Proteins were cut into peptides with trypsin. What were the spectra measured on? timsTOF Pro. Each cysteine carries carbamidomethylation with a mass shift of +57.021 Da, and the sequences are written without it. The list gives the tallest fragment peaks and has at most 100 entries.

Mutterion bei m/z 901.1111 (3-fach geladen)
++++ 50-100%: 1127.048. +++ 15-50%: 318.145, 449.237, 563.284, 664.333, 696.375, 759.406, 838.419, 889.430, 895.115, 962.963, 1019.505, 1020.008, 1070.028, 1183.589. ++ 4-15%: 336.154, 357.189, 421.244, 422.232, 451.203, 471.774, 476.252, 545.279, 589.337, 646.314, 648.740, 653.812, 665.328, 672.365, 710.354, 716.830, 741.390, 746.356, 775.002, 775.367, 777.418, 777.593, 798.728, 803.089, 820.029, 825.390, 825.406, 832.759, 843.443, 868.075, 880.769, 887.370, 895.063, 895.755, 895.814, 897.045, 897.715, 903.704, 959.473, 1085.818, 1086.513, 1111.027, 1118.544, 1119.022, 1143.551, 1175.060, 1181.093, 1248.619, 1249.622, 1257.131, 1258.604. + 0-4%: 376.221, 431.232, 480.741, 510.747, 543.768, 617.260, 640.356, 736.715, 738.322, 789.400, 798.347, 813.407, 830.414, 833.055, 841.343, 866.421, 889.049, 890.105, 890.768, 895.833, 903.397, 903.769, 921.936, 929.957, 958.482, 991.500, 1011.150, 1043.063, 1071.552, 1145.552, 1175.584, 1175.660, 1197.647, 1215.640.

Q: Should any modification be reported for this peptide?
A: Negative.

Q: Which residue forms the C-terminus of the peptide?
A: Arginine, symbol R.

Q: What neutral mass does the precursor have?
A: Using (m/z − 1.00728) × 3, the mass is 2700.311 Da.

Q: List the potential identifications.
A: STFINTLFQTELYGQDFPSTVHR (99%)

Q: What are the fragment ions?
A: 318.145: b3-H2O, 336.154: b3, 421.244: a4, 422.232: y7^2, 431.232: b4-H2O, 449.237: b4, 476.252: internal-TFIN, 543.768: y9^2, 545.279: b5-H2O, 563.284: b5, 646.314: b6-H2O, 653.812: y11^2, 664.333: b6, 696.375: y6, 710.354: y12^2, 759.406: b7-H2O, 777.418: b7, 789.400: y20^3, 825.406: y14^2, 838.419: y21^3, 843.443: y7, 889.430: y15^2, 895.115: prec-H2O^3, 958.482: y8, 962.963: y16^2, 1019.505: y17^2, 1020.008: y17^2 iso1, 1070.028: y18^2, 1086.513: y9, 1118.544: y19-NH3^2, 1127.048: y19^2, 1143.551: y10, 1175.060: y20-NH3^2, 1183.589: y20^2, 1248.619: y21-NH3^2, 1257.131: y21^2